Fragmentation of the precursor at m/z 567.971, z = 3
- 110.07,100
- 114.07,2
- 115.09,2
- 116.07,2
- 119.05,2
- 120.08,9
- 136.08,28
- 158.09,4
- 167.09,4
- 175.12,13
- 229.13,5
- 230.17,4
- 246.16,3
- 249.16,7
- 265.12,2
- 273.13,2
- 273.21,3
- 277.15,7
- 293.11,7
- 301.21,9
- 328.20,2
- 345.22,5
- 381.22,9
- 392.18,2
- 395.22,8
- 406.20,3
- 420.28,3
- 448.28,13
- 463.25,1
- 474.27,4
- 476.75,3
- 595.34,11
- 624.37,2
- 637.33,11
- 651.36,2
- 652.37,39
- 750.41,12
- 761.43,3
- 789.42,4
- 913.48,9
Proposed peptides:
* [TMT6plex]-AFFGHYLYEVAR (almost certain)
PTMs: a TMT 6/10/11-plex tag on the N-terminus
Formula: C80[13C]4H117N18[15N]O19
Intensity explained: 93%
Bonds covered: 11 of 11
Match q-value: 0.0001
Source protein: Albumin (ALB, P49065)
Location: 157-168
Assigned peaks:
110.07: immonium H
120.08: immonium F
136.08: immonium Y
158.09: y1-NH3
175.12: y1
229.13: y2-NH3
230.17: whole tag
246.16: y2
249.16: int(YL-CO)
265.12: int(YE-CO)
273.21: a1
277.15: int(YL)
293.11: int(YE)
301.21: b1
328.20: y3-NH3
345.22: y3
392.18: int(YEV)
395.22: b5++
406.20: int(LYE)
420.28: a2
448.28: b2
474.27: y4
476.75: b6++
595.34: b3
624.37: a4
637.33: y5
652.37: b4
750.41: y6
761.43: a5
789.42: b5
913.48: y7

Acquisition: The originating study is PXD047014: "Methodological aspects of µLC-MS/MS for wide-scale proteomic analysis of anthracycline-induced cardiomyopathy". The biological source of the sample is Oryctolagus cuniculus. The study tests whether microflow LC-MS/MS can replace nanoflow LC-MS/MS for deep TMT-based proteomics, applied to rabbit left ventricular myocardium from severe daunorubicin-induced cardiomyopathy. Three daunorubicin-treated and three saline control rabbits were TMT-labelled, pooled, and analysed after 1D or 2D (high-pH fractionation) separation. Conditions of this sample: strain: New Zealand White; material: left ventricular myocardium; tmt channels: daunorubicin-treated and saline control, 3 animals each. The proteins underwent trypsin digestion. Data were collected with HCD fragmentation on Q Exactive.